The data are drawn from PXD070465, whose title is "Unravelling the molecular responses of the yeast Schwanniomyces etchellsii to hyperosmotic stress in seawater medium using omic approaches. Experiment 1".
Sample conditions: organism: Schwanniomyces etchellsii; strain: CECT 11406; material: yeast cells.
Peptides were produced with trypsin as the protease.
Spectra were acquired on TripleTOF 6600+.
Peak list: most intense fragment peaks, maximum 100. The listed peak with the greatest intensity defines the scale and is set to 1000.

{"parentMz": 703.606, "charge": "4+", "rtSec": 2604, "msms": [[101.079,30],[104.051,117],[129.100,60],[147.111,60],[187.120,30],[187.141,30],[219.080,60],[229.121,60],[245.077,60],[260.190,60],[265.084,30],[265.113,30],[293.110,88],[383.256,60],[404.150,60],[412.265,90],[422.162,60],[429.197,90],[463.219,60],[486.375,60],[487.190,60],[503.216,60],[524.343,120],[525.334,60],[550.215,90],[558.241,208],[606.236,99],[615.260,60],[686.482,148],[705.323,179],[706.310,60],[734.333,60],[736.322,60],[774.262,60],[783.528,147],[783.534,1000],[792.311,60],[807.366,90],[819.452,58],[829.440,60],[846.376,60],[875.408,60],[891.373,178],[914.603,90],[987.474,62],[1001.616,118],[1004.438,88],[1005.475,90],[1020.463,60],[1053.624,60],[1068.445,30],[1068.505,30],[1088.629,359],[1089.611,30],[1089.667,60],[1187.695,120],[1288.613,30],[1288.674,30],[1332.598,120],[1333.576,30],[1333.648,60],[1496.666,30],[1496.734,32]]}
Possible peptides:
1. VDVDEFGELAQEYEVSSMPTVLLLK [99%]
PTMs: none
Formula: C126H199N27O43S
Calculated mass: 2810.3936 Da
Backbone bonds with an ion: 12 of 24
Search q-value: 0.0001
Measured neutral mass: 2810.395 Da
Order not fixed by the main ion series: V1-D4, F6-E8, A10-E12, Y13-E14, S17-M18, T20-L22
Peak annotations: imm M at 104.05, y1 at 147.11, y3(2+) at 187.14, internal SM at 219.08, internal DE at 245.08, internal EY at 293.11, b4 at 429.20, internal PTVLL at 524.34, internal QEYE at 550.22, b5 at 558.24, y6 at 686.48, y7 at 783.53, b8 at 891.37, y9 at 1001.62, b9 at 1004.44, y10 at 1088.63, y11 at 1187.70, b12 at 1332.60